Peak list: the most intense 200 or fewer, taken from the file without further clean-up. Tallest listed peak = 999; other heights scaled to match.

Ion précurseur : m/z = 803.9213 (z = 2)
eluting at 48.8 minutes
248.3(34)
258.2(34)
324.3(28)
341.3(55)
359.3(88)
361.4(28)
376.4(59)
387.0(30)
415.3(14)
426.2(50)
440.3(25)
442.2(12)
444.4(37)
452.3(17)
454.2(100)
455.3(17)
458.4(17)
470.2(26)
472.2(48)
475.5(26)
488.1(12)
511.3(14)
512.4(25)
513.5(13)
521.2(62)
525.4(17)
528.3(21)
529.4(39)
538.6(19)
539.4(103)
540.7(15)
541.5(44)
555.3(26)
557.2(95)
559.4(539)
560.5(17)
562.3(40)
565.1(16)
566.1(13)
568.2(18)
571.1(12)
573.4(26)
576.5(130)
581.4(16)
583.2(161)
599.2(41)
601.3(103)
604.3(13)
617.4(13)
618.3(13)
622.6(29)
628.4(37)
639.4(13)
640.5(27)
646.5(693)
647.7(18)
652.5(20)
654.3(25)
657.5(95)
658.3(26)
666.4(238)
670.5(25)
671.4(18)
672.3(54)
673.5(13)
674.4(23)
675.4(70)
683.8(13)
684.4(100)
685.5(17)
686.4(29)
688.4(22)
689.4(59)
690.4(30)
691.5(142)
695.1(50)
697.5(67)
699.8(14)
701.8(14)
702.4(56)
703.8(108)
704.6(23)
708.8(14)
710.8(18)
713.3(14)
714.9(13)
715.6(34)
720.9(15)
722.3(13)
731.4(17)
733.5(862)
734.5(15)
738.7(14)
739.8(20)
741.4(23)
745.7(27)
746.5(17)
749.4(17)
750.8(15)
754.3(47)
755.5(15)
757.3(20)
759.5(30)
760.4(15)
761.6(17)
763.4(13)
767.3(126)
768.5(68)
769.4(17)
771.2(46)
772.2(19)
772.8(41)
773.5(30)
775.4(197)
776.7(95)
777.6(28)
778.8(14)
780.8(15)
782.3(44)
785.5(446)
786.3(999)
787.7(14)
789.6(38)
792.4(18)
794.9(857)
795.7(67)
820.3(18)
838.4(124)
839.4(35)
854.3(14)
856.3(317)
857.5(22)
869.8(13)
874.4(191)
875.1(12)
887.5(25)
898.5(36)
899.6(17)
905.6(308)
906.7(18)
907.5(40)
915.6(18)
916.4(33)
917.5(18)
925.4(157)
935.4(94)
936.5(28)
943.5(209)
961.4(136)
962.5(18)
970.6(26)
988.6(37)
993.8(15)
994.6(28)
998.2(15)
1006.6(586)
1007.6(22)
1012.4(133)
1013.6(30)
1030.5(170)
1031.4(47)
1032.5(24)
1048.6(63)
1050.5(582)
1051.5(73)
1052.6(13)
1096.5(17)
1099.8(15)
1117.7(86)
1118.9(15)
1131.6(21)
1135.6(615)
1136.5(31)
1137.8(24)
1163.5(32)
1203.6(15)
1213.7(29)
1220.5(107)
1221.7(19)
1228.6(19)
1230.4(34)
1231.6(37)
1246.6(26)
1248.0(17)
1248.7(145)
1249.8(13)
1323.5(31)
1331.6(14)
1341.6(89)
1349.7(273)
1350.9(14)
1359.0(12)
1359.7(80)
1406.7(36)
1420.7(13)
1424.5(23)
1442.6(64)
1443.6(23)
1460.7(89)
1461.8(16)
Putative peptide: WATIETTASSPTLTK
Posterior probability: 95%
Modifications: none
Elemental formula: C71H115N17O25
Monoisotopic mass: 1605.8250 Da
Error: +1.9 ppm
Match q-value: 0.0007
Measured neutral mass: 1605.828 Da
Residues the ladder does not order: W1-A2, T7-A8, P11-T12
Peak assignments: 248.3 is y2; 258.2 is b2; 341.3 is b3-H2O; 359.3 is b3; 361.4 is y3; 454.2 is b4-H2O; 455.3 is b4-H2O+i; 472.2 is b4; 559.4 is y5; 560.5 is y5+i; 583.2 is b5-H2O; 601.3 is b5; 628.4 is y6-H2O; 646.5 is y6; 666.4 is y13-H2O(2+); 674.4 is a6; 684.4 is b6-H2O; 685.5 is b6-H2O+i; 702.4 is b6; 733.5 is y7; 734.5 is y7+i; 775.4 is a7; 785.5 is b7-H2O; 794.9 is precursor-H2O(2+); 856.3 is b8-H2O; 857.5 is b8-H2O+i; 874.4 is b8; 887.5 is y9-H2O; 905.6 is y9; 906.7 is y9+i; 943.5 is b9-H2O; 961.4 is b9; 962.5 is b9+i; 988.6 is y10-H2O; 1006.6 is y10; 1007.6 is y10+i; 1030.5 is b10-H2O; 1031.4 is b10-H2O+i; 1048.6 is b10; 1117.7 is y11-H2O or a11; 1135.6 is y11; 1136.5 is y11+i; 1246.6 is b12; 1248.7 is y12; 1249.8 is y12+i; 1341.6 is b13-H2O; 1349.7 is y13; 1350.9 is y13+i; 1359.7 is b13; 1460.7 is b14; 1461.8 is b14+i

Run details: Source species: Bacteroides thetaiotaomicron. Proteins were proteolysed with trypsin. Acquisition details: instrument LTQ Orbitrap Classic, fragmentation CID. Fragment tolerance: 0.5 m/z.